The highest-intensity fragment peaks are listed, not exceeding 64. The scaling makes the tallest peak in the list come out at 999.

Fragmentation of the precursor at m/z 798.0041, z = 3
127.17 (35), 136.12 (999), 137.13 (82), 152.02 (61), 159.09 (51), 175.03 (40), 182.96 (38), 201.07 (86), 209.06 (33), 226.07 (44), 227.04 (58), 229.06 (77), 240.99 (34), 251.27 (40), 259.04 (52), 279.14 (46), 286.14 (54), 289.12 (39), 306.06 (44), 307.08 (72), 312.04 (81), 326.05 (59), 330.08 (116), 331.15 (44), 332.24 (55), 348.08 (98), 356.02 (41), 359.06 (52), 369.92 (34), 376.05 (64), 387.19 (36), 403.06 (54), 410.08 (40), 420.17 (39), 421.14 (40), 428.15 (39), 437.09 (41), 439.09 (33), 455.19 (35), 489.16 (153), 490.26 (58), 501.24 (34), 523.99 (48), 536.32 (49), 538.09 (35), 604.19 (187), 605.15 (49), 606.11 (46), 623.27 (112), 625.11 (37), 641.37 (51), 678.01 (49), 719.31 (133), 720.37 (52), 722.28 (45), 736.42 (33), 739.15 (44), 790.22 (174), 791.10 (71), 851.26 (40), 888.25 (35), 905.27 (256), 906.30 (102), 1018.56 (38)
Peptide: VWTS(ph)GQVEEYDLDADDINSR
Match confidence: fairly high
Other possibilities: VWT(ph)SGQVEEYDLDADDINSR - very low
Too few site-determining ions to place the modification firmly.
Modified residues: phosphorylation on S4; Molecular formula: C98H147N26O42P; Theoretical neutral mass: 2390.9904 Da; Bond coverage: 10 of 19; Taxon: Mus musculus; Observed mass: 2390.990 Da
Labelled peaks (first sequence):
ion	m/z
imm. Y	136.12
imm. W	159.09
y1	175.03
b2	286.14
y3	376.05
b3	387.19
y4	489.16
y4 13C	490.26
y5	604.19
y5 13C	605.15
y6	719.31
y6 13C	720.37
b6	739.15
y7	790.22
y7 13C	791.10
y8-NH3	888.25
y8	905.27
y8 13C	906.30

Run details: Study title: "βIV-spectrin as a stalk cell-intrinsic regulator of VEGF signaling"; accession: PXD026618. The sample analysed here came from Mus musculus. Conditions of this sample: material: endothelial cells; extract: phosphopeptide enrichment, TiO2. The mass spectrometer was Orbitrap Fusion Lumos. Expect fragment mass errors of up to 0.5 m/z.